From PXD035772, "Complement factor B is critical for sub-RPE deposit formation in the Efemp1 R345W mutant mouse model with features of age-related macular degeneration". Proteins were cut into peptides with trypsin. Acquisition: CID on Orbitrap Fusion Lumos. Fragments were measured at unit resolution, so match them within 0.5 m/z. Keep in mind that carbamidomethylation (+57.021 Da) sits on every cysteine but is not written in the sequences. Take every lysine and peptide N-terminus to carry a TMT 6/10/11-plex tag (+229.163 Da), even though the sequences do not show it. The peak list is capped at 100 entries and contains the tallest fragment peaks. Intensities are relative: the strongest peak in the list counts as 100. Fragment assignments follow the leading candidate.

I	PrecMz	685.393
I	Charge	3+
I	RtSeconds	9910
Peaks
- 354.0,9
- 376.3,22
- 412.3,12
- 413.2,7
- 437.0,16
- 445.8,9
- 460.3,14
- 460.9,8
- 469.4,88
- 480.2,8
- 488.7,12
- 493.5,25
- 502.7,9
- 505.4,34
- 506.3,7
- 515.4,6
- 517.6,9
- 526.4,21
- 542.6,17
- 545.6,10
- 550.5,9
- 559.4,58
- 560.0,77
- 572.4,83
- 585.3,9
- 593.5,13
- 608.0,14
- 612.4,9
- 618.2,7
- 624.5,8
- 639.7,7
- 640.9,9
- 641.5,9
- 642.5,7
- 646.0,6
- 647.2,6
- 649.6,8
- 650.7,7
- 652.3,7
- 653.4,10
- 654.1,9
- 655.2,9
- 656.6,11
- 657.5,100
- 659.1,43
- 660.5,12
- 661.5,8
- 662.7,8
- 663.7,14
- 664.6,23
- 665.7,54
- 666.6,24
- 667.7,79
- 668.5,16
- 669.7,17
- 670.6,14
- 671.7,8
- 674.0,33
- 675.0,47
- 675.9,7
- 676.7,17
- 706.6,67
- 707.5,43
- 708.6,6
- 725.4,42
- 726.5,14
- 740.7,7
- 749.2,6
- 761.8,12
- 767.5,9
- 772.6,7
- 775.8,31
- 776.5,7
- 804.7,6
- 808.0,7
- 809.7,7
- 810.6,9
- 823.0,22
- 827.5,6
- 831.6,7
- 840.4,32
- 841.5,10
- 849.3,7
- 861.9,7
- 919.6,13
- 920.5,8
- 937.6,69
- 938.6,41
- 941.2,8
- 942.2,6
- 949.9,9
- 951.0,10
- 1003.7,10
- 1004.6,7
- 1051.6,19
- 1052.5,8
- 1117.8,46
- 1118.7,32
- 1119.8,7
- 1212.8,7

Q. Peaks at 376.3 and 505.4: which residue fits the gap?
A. For a gap of 129.1, the match is glutamate (E), with residue mass 129.0.

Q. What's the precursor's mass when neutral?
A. First m/z − 1.00728, then × 3: 2053.157 Da.

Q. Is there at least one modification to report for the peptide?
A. Negative.

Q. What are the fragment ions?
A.
376.3 y1
505.4 y2
725.4 y4
840.4 y5
937.6 y6
469.4 y6++
1051.6 y7
526.4 y7++
675.0 y10++
593.5 b3
706.6 b4
354.0 b4++
445.8 b6++
1003.7 b7
502.7 b7++
1117.8 b8
559.4 b8++
608.0 b9++
665.7 b10++
775.8 b12++
919.6 y6-H2O
493.5 b7-H2O++
550.5 b8-H2O++
656.6 b10-H2O++
506.3 y2 isotope
726.5 y4 isotope
841.5 y5 isotope
938.6 y6 isotope
1004.6 b7 isotope
1052.5 y7 isotope
1118.7 b8 isotope

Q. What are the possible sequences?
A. IHILPSLNPDGYEK, 99%

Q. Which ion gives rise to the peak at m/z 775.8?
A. At m/z 775.8: b12++, corresponding to the first 12 residues (IHILPSLNPDGY), charge 2+.

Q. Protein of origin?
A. Inactive carboxypeptidase-like protein X2 (Cpxm2, Q9D2L5), residues 424 to 437.

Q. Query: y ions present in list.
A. y1, y2, y4, y5, y6, y7 and y10.

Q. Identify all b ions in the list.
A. b3, b4, b6, b7, b8, b9, b10 and b12.